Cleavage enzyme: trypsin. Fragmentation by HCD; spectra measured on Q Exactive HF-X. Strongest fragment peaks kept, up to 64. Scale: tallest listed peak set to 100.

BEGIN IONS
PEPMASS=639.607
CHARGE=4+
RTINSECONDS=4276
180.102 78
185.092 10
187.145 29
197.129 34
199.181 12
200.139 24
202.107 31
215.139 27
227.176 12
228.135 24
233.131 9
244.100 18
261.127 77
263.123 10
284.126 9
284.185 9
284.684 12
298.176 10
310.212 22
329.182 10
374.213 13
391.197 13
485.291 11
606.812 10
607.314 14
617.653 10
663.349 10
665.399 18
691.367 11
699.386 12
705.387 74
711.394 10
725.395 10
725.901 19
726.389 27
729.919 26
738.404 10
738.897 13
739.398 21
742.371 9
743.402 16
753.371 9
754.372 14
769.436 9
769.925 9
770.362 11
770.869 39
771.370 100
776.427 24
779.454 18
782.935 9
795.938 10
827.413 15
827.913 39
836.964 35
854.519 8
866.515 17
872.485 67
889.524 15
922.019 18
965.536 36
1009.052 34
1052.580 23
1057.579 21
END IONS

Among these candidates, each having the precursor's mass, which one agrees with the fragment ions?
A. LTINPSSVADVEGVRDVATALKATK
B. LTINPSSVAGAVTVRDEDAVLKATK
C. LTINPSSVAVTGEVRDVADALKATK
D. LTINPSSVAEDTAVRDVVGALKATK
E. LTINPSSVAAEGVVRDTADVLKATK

The answer is A. The matched b and y ions number 12 for A, 9 for B, 9 for C, 9 for D and 9 for E.

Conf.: 0.99
Interpreted peaks:
  187.145 a2
  197.129 b2-H2O
  215.139 b2
  310.212 b3-H2O
  329.182 internal-TIN
  665.399 y13^2
  705.387 y21^3
  729.919 y14^2
  743.402 y22^3
  779.454 y15^2
  836.964 y16^2
  872.485 y17^2
  922.019 y18^2
  965.536 y19^2
  1009.052 y20^2
  1057.579 y21^2
Probable second peptide in the scan: NLYIISVC[Carbamidomethyl]GIK, charge 2, m/z 640.36; its peaks: b2 228.135, b3 391.197, y6 663.349, y8 889.524, y9 1052.580